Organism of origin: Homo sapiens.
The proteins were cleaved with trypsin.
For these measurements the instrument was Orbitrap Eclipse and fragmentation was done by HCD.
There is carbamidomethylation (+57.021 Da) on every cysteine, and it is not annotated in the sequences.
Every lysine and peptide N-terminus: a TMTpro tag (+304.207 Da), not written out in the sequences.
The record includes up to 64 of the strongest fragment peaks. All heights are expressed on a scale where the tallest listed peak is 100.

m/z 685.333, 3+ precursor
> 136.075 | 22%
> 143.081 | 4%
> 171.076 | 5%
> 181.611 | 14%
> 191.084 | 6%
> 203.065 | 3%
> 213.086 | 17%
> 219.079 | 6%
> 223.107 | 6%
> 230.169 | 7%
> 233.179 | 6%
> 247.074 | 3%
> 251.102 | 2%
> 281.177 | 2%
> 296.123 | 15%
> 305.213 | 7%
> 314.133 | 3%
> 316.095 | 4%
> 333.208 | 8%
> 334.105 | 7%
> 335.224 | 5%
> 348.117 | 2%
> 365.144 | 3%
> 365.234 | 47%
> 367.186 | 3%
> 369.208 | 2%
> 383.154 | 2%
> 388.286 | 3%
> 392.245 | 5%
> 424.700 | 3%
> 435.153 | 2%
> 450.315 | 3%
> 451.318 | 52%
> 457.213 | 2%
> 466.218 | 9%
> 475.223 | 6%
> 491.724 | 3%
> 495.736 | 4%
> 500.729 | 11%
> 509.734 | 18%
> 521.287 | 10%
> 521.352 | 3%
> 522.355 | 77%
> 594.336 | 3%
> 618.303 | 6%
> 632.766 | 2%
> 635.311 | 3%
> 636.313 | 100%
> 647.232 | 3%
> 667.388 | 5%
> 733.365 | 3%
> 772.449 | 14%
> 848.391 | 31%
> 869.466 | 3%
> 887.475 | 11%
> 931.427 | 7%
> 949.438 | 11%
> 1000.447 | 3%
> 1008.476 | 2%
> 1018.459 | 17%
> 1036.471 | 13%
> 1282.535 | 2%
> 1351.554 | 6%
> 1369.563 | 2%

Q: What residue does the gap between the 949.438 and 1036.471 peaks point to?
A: Here the gap is 87.033, a match for serine (S) with its residue mass of 87.032.

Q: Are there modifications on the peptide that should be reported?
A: No.

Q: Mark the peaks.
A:
y1	451.318
y2	522.355
y4	772.449
y5	887.475
b1	392.245
b2	521.287
b3	636.313
b4	733.365
b5	848.391
b6	949.438
b7	1036.471
b9	1282.535
b10	1369.563
y5-H2O	869.466
b3-H2O	618.303
b6-H2O	931.427
b7-H2O	1018.459
b10-H2O	1351.554
a7	1008.476
int. SM-CO	191.084
int. DS	203.065
int. DP	213.086
int. SM	219.079
int. SY-CO	223.107
int. MD	247.074
int. SY	251.102
int. PDT-H2O	296.123
int. PDT	314.133
int. SMD-H2O	316.095
int. SMD	334.105
int. DTSM	435.153
int. PDTSMD	647.232
immonium Y	136.075
cleaved tag	305.213

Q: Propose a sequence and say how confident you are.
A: SEDPDTSMDSYAK
Reliability: 99%
Competing matches: none close

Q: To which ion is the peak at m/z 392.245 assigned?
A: The peak at m/z 392.245 is the ion b1, which here means the first residue (S), charge 1+.